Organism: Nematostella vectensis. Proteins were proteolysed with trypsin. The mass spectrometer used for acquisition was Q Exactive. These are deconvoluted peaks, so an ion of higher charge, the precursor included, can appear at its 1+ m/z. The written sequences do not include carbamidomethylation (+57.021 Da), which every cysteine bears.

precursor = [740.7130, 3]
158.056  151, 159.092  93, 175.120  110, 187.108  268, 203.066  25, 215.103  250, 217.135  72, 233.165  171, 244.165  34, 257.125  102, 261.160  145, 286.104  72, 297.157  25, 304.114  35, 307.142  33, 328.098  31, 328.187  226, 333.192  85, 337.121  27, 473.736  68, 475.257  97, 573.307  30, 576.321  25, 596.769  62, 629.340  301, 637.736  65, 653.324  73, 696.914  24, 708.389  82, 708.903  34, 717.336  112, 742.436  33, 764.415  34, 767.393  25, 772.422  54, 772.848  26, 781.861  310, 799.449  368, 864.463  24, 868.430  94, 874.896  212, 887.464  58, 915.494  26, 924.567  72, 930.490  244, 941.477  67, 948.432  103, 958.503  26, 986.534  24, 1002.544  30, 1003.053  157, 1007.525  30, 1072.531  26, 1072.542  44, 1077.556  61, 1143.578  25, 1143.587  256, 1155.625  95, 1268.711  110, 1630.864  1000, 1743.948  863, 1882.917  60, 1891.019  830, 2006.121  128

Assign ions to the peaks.
158.056 (b1), 159.092 (imm. W), 257.125 (b2), 297.157 (int(GPAA)), 333.192 (y2), 629.340 (y6), 799.449 (y8), 930.490 (y9), 941.477 (b8-17), 958.503 (b8), 1072.542 (b9), 1077.556 (y10), 1143.578 (b10)

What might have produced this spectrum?
1) (carb)-NVFKEPSLNAFMGLGPAAWK (prob. 90%)

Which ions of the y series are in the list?
y2, y6, y8, y9 and y10.